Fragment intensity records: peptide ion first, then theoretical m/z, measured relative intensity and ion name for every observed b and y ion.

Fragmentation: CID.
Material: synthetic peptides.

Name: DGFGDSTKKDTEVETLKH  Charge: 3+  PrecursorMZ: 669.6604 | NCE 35
```
199.132 0.7% = y3(2+)
284.172 2.3% = y2
314.177 1.0% = y5(2+)
320.124 3.1% = b3
377.146 2.2% = b4
397.256 2.5% = y3
428.232 1.5% = y7(2+)
478.756 5.4% = y8(2+)
492.173 5.1% = b5
498.303 7.0% = y4
526.238 9.7% = b10(2+)
536.269 7.4% = y9(2+)
576.762 5.6% = b11(2+)
579.205 5.8% = b6
600.317 8.5% = y10(2+)
627.346 20.5% = y5
641.283 22.9% = b12(2+)
664.364 0.4% = y11(2+)
680.252 2.3% = b7
690.818 5.1% = b13(2+)
714.888 2.4% = y12(2+)
726.414 9.4% = y6
755.339 7.2% = b14(2+)
805.863 5.2% = b15(2+)
808.347 5.5% = b8
815.918 6.1% = y14(2+)
844.429 35.8% = y15(2+)
855.457 4.6% = y7
862.405 33.4% = b16(2+)
917.963 20.1% = y16(2+)
926.452 100.0% = b17(2+)
936.442 4.8% = b9
946.473 2.2% = y17(2+)
956.505 4.8% = y8
1051.469 3.5% = b10
1071.532 2.9% = y9
1152.517 1.3% = b11
1199.627 0.5% = y10
1281.559 1.2% = b12
1327.722 0.2% = y11
1380.628 1.6% = b13
1509.670 0.5% = b14
1610.718 0.3% = b15
1723.802 0.3% = b16
```

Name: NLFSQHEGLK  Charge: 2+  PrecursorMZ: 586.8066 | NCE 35
```
228.134 14.0% = b2
260.197 1.6% = y2
292.164 0.1% = y5(2+)
317.218 12.3% = y3
356.193 1.1% = y6(2+)
364.180 0.5% = b6(2+)
375.203 24.4% = b3
399.709 2.9% = y7(2+)
446.261 13.9% = y4
457.212 1.5% = b8(2+)
462.235 6.4% = b4
473.243 74.8% = y8(2+)
529.785 33.1% = y9(2+)
590.293 0.3% = b5
711.378 24.3% = y6
727.352 8.6% = b6
798.410 75.8% = y7
856.395 12.1% = b7
913.416 2.9% = b8
945.479 100.0% = y8
1026.500 15.1% = b9
1058.563 0.8% = y9
```

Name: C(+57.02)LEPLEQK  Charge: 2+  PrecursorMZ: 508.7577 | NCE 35
```
147.113 0.8% = y1
259.153 0.3% = y4(2+)
274.122 33.8% = b2
275.171 9.4% = y2
307.679 2.3% = y5(2+)
372.200 0.4% = y6(2+)
403.165 54.0% = b3
404.214 9.0% = y3
500.217 71.9% = b4
517.298 1.2% = y4
613.301 4.4% = b5
614.351 100.0% = y5
742.344 11.4% = b6
743.393 81.2% = y6
856.477 2.0% = y7
870.403 4.0% = b7
```

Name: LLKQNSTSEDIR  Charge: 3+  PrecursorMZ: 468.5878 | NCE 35
```
175.119 2.3% = y1
178.139 0.1% = b3(2+)
202.119 0.4% = y3(2+)
227.175 15.4% = b2
242.168 1.2% = b4(2+)
266.640 1.2% = y4(2+)
288.203 59.9% = y2
310.156 9.7% = y5(2+)
342.706 11.2% = b6(2+)
355.270 1.5% = b3
360.680 7.6% = y6(2+)
393.229 20.1% = b7(2+)
403.230 10.5% = y3
404.196 5.6% = y7(2+)
436.745 5.6% = b8(2+)
461.217 0.7% = y8(2+)
483.329 3.1% = b4
501.267 2.7% = b9(2+)
525.247 1.2% = y9(2+)
532.273 19.3% = y4
558.780 47.0% = b10(2+)
589.294 100.0% = y10(2+)
597.372 4.9% = b5
615.322 1.0% = b11(2+)
619.305 66.2% = y5
645.836 20.9% = y11(2+)
684.404 6.1% = b6
720.352 17.2% = y6
785.452 4.5% = b7
807.384 1.4% = y7
872.484 1.2% = b8
921.427 0.2% = y8
1001.526 0.1% = b9
1049.486 0.4% = y9
1116.553 0.1% = b10
```

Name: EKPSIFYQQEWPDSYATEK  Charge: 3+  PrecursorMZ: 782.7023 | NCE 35
```
258.145 1.8% = b2
276.155 0.5% = y2
278.160 0.1% = b5(2+)
306.155 0.1% = y5(2+)
355.198 0.4% = b3
377.203 1.9% = y3
407.185 0.1% = y7(2+)
433.226 0.1% = b7(2+)
442.230 0.4% = b4
448.240 1.7% = y4
455.711 19.8% = y8(2+)
497.256 0.9% = b8(2+)
548.751 17.1% = y9(2+)
555.314 7.1% = b5
561.285 1.1% = b9(2+)
611.304 3.0% = y5
613.272 1.2% = y10(2+)
625.806 3.8% = b10(2+)
677.302 5.0% = y11(2+)
698.336 6.1% = y6
702.382 5.4% = b6
718.846 14.1% = b11(2+)
741.331 5.3% = y12(2+)
767.372 2.0% = b12(2+)
813.362 6.8% = y7
822.862 2.7% = y13(2+)
824.886 1.0% = b13(2+)
865.445 5.2% = b7
868.402 1.0% = b14(2+)
896.397 10.1% = y14(2+)
910.415 100.0% = y8
985.452 2.4% = b16(2+)
993.504 7.8% = b8
996.455 0.8% = y16(2+)
1035.976 1.4% = b17(2+)
1044.981 33.5% = y17(2+)
1096.495 19.7% = y9
1100.497 1.7% = b18(2+)
1109.029 0.5% = y18(2+)
1121.563 2.3% = b9
1225.537 6.0% = y10
1250.605 7.2% = b10
1353.596 1.9% = y11
1436.684 4.8% = b11
1481.654 0.3% = y12
1644.718 0.1% = y13
1648.764 0.1% = b13
1791.786 0.1% = y14
```

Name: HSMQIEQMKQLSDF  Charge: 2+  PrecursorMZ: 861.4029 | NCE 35
```
281.113 2.6% = y2
356.139 2.9% = b3
368.145 1.7% = y3
481.229 4.2% = y4
484.197 10.0% = b4
493.215 0.6% = b8(2+)
557.263 1.7% = b9(2+)
563.266 0.8% = y9(2+)
597.281 19.6% = b5
609.288 10.5% = y5
621.292 10.1% = b10(2+)
677.834 30.0% = b11(2+)
721.350 19.8% = b12(2+)
726.324 29.4% = b6
737.383 23.4% = y6
749.357 2.1% = y12(2+)
778.863 100.0% = b13(2+)
854.383 4.5% = b7
868.423 2.9% = y7
985.423 37.5% = b8
996.482 9.1% = y8
1113.518 24.7% = b9
1125.525 15.6% = y9
1238.609 7.6% = y10
1241.577 7.9% = b10
1354.661 3.5% = b11
1366.667 4.9% = y11
1441.693 1.4% = b12
1497.708 10.0% = y12
1556.720 0.2% = b13
1584.740 5.1% = y13
```

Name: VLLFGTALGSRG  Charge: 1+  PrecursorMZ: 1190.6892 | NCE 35
```
376.194 4.5% = y4
473.312 4.8% = b4
489.278 8.8% = y5
530.334 5.7% = b5
560.315 15.8% = y6
631.381 5.4% = b6
661.363 8.3% = y7
702.419 20.5% = b7
718.384 20.7% = y8
815.503 9.2% = b8
865.453 18.6% = y9
872.524 5.0% = b9
959.556 4.1% = b10
978.537 15.1% = y10
1091.621 3.5% = y11
1115.657 100.0% = b11
```

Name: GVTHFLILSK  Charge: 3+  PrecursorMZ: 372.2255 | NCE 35
```
117.576 0.1% = y2(2+)
147.113 1.5% = y1
157.097 10.9% = b2
174.118 1.6% = y3(2+)
198.106 0.2% = b4(2+)
230.660 4.7% = y4(2+)
234.145 2.4% = y2
258.145 1.0% = b3
287.202 1.0% = y5(2+)
328.182 17.7% = b6(2+)
347.229 15.6% = y3
360.736 2.9% = y6(2+)
384.724 9.0% = b7(2+)
395.204 0.4% = b4
441.266 1.9% = b8(2+)
460.313 12.8% = y4
479.790 100.0% = y8(2+)
484.782 1.3% = b9(2+)
529.324 13.4% = y9(2+)
542.272 0.5% = b5
573.397 0.5% = y5
655.356 4.0% = b6
720.465 0.6% = y6
768.440 1.1% = b7
857.524 0.1% = y7
```

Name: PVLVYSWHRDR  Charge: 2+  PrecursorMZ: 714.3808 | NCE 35
```
290.146 5.2% = y2
310.213 23.1% = b3
385.196 0.6% = y5(2+)
409.281 12.5% = b4
446.247 1.0% = y3
510.244 4.4% = y7(2+)
559.778 6.5% = y8(2+)
569.811 2.0% = b9(2+)
572.344 5.8% = b5
583.306 4.0% = y4
616.320 14.8% = y9(2+)
627.325 4.5% = b10(2+)
659.376 4.0% = b6
665.854 6.5% = y10(2+)
769.385 3.1% = y5
845.456 5.4% = b7
856.417 5.8% = y6
982.515 4.8% = b8
1019.481 5.5% = y7
1118.549 1.6% = y8
1138.616 6.7% = b9
1231.633 1.0% = y9
1253.643 100.0% = b10
1330.702 0.2% = y10
```